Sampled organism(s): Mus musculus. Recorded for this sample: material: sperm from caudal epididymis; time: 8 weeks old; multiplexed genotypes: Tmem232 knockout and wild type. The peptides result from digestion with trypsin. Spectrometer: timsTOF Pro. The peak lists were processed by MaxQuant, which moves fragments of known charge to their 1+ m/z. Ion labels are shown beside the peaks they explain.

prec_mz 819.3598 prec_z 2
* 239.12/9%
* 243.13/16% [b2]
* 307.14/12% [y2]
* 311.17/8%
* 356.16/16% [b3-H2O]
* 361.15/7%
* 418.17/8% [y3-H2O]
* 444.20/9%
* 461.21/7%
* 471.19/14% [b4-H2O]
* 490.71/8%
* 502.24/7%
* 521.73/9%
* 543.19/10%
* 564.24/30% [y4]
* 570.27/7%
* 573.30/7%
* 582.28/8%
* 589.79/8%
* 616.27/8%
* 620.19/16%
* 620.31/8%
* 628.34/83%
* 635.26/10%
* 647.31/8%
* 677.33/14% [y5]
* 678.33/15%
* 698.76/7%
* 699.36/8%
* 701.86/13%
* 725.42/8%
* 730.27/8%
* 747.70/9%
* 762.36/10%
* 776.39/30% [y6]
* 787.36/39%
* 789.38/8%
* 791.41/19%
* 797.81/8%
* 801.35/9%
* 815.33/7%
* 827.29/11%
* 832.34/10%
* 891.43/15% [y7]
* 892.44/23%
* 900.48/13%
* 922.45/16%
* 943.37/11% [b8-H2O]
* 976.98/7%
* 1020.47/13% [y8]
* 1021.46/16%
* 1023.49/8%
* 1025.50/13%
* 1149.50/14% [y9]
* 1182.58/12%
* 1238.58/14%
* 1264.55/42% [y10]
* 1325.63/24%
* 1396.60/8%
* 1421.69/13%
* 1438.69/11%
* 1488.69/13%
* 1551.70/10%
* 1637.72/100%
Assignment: ELMDEEDVLQEC[Carbamidomethyl]K, probability 99%
Mods: carbamidomethylation on C12 | Chemical formula: C66H108N16O28S2 | Mass error: +5.5 ppm | Matched intensity: 25% | Bond coverage: 9 of 12 | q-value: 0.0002 | Species: Mus musculus | Precursor neutral mass: 1636.705 Da | Order not shown by the fragments: E1-L2, Q10-E11, C12-K13